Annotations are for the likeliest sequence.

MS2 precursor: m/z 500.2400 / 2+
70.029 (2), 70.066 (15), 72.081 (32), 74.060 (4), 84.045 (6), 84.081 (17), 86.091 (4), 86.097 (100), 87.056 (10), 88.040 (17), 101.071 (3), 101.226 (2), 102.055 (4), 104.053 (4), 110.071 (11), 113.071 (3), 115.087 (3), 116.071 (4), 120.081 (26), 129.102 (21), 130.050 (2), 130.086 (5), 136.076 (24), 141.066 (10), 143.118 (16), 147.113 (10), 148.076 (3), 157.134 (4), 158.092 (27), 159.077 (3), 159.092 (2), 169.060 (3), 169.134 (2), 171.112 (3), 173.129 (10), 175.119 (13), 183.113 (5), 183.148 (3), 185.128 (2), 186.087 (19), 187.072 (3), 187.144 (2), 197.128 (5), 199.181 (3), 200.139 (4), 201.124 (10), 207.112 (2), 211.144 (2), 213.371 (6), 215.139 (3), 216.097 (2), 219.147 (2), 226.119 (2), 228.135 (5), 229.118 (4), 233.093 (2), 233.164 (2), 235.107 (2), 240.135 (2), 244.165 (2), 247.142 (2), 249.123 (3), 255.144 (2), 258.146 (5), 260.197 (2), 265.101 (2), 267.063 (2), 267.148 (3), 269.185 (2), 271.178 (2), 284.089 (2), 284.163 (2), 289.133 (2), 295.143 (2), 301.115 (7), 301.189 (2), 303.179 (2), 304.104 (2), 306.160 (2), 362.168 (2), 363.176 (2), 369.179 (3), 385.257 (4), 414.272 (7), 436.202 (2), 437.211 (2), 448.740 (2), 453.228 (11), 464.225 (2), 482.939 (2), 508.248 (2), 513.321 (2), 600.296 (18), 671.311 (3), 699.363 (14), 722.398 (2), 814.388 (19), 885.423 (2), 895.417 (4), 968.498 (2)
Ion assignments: 175.119: y1, 306.160: y2, 453.228: y3, 600.296: y4, 699.363: y5, 814.388: y6, 885.423: y7, 186.087: b2, 301.115: b3, 289.133: y2-17, 436.202: y3-17, 169.060: b2-17, 284.089: b3-17, 87.056: a1, 158.092: a2, 362.168: internal-DVF, 72.081: imm(V), 88.040: imm(D), 104.053: imm(M), 120.081: imm(F)
Best match: NADVFFMR (prob. 99%)
PTMs: none | Explained intensity: 35% | Bonds covered: 7 of 7 | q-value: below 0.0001 | Observed mass: 998.465 Da

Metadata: The sample originates from Maribacter sp. MAR_2009_72. Sample details: strain: MAR_2009_72 (DSM 29384); material: cells; medium: HaHa_100V with 0.3 g/L casamino acids; treatment: galactose; dose: 2 g/L; time: harvest at OD600 0.25. Proteins were proteolysed with trypsin. Peptides were fragmented with HCD and the spectra were recorded on Q Exactive HF.